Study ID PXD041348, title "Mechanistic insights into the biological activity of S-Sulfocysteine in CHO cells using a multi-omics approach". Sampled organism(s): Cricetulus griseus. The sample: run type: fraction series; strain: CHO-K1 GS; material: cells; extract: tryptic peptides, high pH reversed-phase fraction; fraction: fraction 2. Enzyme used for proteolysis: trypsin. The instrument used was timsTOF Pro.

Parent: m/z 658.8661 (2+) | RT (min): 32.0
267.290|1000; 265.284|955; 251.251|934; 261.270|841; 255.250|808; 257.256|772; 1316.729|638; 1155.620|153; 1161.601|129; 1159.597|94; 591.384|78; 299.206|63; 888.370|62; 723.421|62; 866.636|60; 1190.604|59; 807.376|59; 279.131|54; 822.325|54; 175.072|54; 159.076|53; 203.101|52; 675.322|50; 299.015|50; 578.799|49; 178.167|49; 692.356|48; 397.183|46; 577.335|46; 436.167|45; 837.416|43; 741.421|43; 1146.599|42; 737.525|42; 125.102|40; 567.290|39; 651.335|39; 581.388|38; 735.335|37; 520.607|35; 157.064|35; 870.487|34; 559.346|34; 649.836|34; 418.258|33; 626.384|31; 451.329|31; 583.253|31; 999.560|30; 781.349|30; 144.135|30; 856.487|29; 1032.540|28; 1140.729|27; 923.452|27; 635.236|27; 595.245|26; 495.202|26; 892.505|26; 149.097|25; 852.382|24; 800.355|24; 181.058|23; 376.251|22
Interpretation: not identified
Precursor neutral mass: 1315.718 Da